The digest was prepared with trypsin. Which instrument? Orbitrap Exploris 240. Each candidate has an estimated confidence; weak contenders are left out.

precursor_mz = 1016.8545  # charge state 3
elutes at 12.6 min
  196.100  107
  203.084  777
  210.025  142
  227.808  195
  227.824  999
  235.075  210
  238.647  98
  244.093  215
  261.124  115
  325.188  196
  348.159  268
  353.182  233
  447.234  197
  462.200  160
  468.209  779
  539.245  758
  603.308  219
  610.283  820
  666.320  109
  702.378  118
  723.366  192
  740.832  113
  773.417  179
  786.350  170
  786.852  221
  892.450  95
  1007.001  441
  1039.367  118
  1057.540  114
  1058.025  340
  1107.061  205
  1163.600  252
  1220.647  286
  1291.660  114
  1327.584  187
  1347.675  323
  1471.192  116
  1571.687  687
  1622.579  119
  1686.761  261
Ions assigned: 447.234 (y3 +HYK), 1347.675 (y11), 1007.001 (y16²⁺), 1057.540 (y17²⁺ +T), 1107.061 (y18²⁺ +V), 1163.600 (y19²⁺ +L), 353.182 (b4), 468.209 (b5 +D), 539.245 (b6 +A), 610.283 (b7 +A), 723.366 (b8 +L), 325.188 (a4), 244.093 (int(GAD))
Best candidate: [-17.0265]-QLGADAALLVTPYYNKPTQEGLFQHYK (confidence 0.90)
Molecular formula: C142H210N34O41
Calculated mass: 3047.5393 Da
Precursor mass error: +0.8 ppm
Intensity explained: 42%
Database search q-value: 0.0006